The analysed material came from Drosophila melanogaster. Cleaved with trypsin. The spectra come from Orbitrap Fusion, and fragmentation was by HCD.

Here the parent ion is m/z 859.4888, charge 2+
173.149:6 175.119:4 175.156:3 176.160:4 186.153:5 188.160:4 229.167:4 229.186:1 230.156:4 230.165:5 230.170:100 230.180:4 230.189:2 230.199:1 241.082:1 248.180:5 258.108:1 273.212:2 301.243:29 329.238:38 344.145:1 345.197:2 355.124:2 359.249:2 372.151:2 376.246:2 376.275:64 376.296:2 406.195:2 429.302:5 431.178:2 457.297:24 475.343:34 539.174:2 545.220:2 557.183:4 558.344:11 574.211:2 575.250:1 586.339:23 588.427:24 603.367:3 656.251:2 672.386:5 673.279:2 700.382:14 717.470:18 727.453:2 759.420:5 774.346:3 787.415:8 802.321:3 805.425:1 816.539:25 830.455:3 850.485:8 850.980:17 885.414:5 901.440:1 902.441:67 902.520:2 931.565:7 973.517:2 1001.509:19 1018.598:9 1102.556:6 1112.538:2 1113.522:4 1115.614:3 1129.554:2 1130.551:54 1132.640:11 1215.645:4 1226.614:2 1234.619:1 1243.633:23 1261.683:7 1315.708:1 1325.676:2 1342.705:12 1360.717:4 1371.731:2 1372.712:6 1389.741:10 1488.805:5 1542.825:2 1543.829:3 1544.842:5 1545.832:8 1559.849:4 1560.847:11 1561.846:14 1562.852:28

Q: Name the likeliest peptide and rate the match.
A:
  [+229.1629]-VQENSDVEIVK[+229.1629], secure

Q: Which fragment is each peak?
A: y1 at 376.28, y2 at 475.34, y3 at 588.43, y4 at 717.47, y5 at 816.54, y6 at 931.57, y7 at 1018.60, y8 at 1132.64, y9 at 1261.68, y10 at 1389.74, b1 at 329.24, b2 at 457.30, b3 at 586.34, b4 at 700.38, b5 at 787.42, b6 at 902.44, b7 at 1001.51, b8 at 1130.55, b9 at 1243.63, b10 at 1342.71, y1-NH3 at 359.25, y8-NH3 at 1115.61, y10-H2O at 1371.73, y10-NH3 at 1372.71, b6-NH3 at 885.41, b8-H2O at 1112.54, b8-NH3 at 1113.52, b9-NH3 at 1226.61, b10-NH3 at 1325.68, a1 at 301.24, a2 at 429.30, a3 at 558.34, a4 at 672.39, a5 at 759.42, a7 at 973.52, a8 at 1102.56, a9 at 1215.65, parent-H2O^2 at 850.49, parent-NH3^2 at 850.98, int. QE at 258.11, int. DVE at 344.15, int. QEN at 372.15, int. SDVE at 431.18, cleaved tag at 230.17

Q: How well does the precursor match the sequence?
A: The m/z calculates to 859.4905, so the error is -1.9 ppm.

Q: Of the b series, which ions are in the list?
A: b1, b2, b3, b4, b5, b6, b7, b8, b9 and b10.

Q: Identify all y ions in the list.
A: y1, y2, y3, y4, y5, y6, y7, y8, y9 and y10.

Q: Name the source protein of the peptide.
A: Uncharacterized protein, isoform A (anon-EST:fe2A9, Q59DP4), residues 425 to 435; the same sequence is also encoded elsewhere (other genes: 3).